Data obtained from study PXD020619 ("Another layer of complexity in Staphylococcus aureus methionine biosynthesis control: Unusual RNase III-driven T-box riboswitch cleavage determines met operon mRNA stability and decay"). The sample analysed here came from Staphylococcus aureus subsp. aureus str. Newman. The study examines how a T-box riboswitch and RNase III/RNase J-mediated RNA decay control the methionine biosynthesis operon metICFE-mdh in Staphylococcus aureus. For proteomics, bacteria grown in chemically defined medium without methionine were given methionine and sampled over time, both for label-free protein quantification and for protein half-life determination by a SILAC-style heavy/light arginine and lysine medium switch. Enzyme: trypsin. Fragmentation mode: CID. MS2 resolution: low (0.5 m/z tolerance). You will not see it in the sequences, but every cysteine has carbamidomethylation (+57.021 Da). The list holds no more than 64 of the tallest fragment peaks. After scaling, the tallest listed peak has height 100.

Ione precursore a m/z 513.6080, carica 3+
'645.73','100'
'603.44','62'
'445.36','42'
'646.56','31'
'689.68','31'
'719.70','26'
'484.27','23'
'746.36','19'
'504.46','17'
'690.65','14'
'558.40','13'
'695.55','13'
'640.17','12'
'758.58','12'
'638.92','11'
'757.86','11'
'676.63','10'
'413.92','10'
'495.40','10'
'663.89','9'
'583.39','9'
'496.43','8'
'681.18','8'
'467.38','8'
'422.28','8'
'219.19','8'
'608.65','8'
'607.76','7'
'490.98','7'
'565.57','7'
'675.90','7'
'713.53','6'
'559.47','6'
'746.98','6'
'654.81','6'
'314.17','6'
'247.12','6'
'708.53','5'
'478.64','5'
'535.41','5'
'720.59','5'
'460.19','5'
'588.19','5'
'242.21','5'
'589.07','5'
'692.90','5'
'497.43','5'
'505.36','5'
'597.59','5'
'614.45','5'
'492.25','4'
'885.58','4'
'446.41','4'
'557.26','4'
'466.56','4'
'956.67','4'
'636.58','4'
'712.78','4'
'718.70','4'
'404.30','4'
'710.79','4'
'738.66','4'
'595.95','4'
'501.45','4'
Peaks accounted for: 242.21 y2, 484.27 y4, 583.39 y5, 413.92 y8(2+), 663.89 y13(2+), 885.58 b9, 956.67 b10, 692.90 b14(2+), 467.38 y4-17
ID: IVVNMGVGDAVQNSK(+8.01)
Confidence in the match: 85%
Next best: other - 15%
PTMs: a heavy SILAC label on K15
Calculated monoisotopic mass: 1537.8014 Da
Share of listed intensity explained: 11%
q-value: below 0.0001
Source protein: Large ribosomal subunit protein uL5 (rplE, A6QJ80)
Residues: 34-48
Organism: Staphylococcus aureus